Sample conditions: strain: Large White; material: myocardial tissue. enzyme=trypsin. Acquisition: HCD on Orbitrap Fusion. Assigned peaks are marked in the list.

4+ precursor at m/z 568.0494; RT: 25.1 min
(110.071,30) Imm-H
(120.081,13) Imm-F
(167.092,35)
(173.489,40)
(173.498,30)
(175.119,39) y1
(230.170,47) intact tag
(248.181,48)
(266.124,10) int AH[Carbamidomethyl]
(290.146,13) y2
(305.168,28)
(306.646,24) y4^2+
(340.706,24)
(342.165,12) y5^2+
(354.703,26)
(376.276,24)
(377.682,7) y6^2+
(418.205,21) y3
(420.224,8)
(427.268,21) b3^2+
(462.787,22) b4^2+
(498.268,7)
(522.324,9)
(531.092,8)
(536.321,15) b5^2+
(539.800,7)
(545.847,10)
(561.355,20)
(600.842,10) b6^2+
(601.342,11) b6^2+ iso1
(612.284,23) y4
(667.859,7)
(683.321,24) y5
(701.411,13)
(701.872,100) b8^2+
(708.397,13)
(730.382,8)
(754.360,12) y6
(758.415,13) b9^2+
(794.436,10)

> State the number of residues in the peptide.
15 residues in total.

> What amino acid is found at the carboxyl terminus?
Arginine, R.

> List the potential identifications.
#1 [TMT6plex]-K[TMT6plex]HEAFESDLAAH[Carbamidomethyl]QDR - 0.90

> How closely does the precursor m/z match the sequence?
The calculated m/z comes out at 568.0486, for an error of +1.4 ppm.

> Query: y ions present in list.
y1, y2, y3, y4, y5 and y6.

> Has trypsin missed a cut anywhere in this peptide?
Missed sites: 1, after K1.